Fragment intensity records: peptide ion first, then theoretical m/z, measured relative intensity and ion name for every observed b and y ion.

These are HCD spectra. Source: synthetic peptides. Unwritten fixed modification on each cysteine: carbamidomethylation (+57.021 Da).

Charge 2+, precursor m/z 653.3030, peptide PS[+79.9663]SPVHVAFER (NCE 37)
175.119 41 y1
304.162 5 y2
352.090 12 b3
379.701 47 y6++
451.230 7 y3
477.761 7 y8++
521.277 3 y9++
522.267 55 y4
621.336 54 y5
758.394 100 y6
857.463 19 y7
954.516 33 y8
1041.548 4 y9

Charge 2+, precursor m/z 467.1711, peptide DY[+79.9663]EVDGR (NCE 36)
175.119 23 y1
232.140 100 y2
347.167 38 y3
359.064 28 b2
446.236 28 y4
488.106 10 b3
575.278 42 y5
818.308 3 y6

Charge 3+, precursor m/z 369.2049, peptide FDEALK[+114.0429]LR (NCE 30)
175.119 41 y1
263.103 44 b2
288.203 100 y2
322.216 7 y4++
357.735 2 y5++
392.145 21 b3
463.182 16 b4
530.341 59 y3
576.266 2 b5
643.425 28 y4
714.462 32 y5

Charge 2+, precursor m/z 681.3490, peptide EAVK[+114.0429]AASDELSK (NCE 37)
147.113 14 y1
201.087 39 b2
234.145 39 y2
300.155 4 b3
347.229 20 y3
476.271 18 y4
531.775 11 y9++
581.309 3 y10++
591.298 9 y5
678.330 29 y6
749.368 62 y7
820.405 100 y8
1062.543 27 y9
1161.611 4 y10

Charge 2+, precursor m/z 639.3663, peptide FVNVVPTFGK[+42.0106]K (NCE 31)
147.113 4 y1
247.144 18 b2
317.218 3 y2
360.208 3 y6++
361.187 38 b3
374.240 7 y3
409.742 1 y7++
460.255 21 b4
521.308 8 y4
559.324 3 b5
622.356 4 y5
719.409 100 y6
818.477 37 y7
917.545 9 y8
1031.588 27 y9

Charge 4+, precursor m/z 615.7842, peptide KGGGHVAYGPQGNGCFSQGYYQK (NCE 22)
147.113 18 y1
268.651 7 b6++
275.171 10 y2
304.169 11 b7++
351.514 6 b11+++
370.521 6 b12+++
385.701 7 b8++
393.693 12 y6++
408.535 4 b13+++
414.212 16 b9++
427.543 75 b14+++
437.209 23 y7++
438.235 39 y3
480.886 12 b15+++
510.743 23 y8++
526.767 49 b11++
529.909 5 b16+++
536.294 5 b6
555.278 18 b12++
558.920 22 b17+++
590.758 12 y9++
601.298 25 y4
612.299 45 b13++
619.269 11 y10++
620.613 22 b19+++
640.810 37 b14++
658.320 100 y5
720.826 90 b15++
770.394 11 b8
772.008 5 b22+++
786.378 48 y6
794.360 36 b16++
817.357 4 y14++
837.876 13 b17++
873.410 71 y7
930.416 22 b19++
1011.947 10 b20++
1012.452 11 y18++
1020.479 52 y8
1180.509 8 y9

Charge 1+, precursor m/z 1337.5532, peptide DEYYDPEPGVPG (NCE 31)
173.092 100 y2
245.077 68 b2
272.160 12 y3
408.140 69 b3
426.235 88 y5
571.203 23 b4
652.330 18 y7
686.230 25 b5
912.326 18 b7
1066.400 10 b9
1165.468 39 b10